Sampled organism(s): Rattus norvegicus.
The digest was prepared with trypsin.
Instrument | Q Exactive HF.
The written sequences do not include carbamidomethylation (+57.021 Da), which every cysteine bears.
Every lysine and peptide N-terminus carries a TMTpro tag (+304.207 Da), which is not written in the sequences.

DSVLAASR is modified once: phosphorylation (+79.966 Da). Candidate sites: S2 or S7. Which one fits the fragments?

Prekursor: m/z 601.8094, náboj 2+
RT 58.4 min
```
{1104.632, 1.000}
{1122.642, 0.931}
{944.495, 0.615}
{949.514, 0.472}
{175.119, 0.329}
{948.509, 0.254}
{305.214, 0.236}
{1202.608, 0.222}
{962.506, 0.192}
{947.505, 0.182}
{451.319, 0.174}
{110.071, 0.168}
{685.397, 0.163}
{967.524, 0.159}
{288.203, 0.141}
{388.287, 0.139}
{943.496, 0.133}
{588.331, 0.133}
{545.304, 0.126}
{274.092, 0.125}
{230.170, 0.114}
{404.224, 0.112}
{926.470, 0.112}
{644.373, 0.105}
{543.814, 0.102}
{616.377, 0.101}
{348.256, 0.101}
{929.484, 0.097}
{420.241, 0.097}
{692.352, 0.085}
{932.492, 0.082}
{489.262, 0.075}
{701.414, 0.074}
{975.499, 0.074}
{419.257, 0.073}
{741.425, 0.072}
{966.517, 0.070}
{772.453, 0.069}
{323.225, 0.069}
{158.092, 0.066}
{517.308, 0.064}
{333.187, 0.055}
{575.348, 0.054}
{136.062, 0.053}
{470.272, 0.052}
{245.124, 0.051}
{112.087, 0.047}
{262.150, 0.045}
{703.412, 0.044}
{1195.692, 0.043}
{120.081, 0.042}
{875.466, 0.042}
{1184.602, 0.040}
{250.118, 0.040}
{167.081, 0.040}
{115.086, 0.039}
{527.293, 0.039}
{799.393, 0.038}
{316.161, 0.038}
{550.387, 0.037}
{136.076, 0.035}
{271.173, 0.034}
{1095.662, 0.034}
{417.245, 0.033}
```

The fragment evidence, y4 at 404.224, y5 at 517.308 and y6 at 616.377, agrees with S2 but not with S7. DS[Phospho]VLAASR, with S2 as the site.

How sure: 0.99
Fragment matches: 175.119 y1; 305.214 intact tag; 1202.608 precursor; 685.397 y7-H3PO4; 588.331 b3-H3PO4; 404.224 y4; 616.377 y6; 420.241 b1; 489.262 b2-H3PO4; 701.414 b4-H3PO4; 772.453 b5-H3PO4; 158.092 y1-NH3; 517.308 y5; 333.187 y3; 245.124 y2-NH3; 112.087 Imm-R-NH3; 262.150 y2; 799.393 b4; 316.161 y3-NH3